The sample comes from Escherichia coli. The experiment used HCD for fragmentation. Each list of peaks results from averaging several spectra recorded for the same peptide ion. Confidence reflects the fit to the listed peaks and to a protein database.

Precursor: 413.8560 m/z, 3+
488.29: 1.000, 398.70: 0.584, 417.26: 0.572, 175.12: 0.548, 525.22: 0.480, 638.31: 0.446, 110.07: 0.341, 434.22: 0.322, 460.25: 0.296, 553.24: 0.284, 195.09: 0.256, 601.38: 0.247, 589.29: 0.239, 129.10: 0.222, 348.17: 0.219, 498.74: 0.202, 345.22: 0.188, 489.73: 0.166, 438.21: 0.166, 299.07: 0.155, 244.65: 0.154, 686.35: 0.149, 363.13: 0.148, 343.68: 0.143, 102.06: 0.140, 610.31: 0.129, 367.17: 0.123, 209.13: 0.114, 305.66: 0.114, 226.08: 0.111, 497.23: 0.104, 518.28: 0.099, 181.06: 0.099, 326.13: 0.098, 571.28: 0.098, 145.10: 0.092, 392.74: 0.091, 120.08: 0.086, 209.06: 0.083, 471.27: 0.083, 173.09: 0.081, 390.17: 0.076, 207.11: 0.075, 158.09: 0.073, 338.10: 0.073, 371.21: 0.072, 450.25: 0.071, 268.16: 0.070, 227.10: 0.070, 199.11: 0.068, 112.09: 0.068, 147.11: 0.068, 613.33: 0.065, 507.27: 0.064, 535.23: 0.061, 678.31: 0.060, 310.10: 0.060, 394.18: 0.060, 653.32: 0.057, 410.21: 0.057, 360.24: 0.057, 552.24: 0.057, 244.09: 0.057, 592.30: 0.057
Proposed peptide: ENEATC[Carbamidomethyl]FGRR (99%)
Chemical formula: C49H78N18O18S
Theoretical neutral mass: 1238.5462 Da
Protein match: Bifunctional polymyxin resistance protein ArnA (arnA, P77398)
Position in protein: 192-201
Order not fixed by the main ion series: E1-N2, F7-R9
Fragment annotation: 175.12 -> y1, 268.16 -> y4 2+, 348.17 -> y5 2+, 398.70 -> y6 2+, 434.22 -> y7 2+, 498.74 -> y8 2+, 244.09 -> b2, 158.09 -> y1-NH3, 371.21 -> y3-NH3, 518.28 -> y4-NH3, 678.31 -> y5-NH3, 489.73 -> y8-H2O 2+, 226.08 -> b2-H2O, 102.06 -> a1, 112.09 -> R-NH3 immonium, 120.08 -> F immonium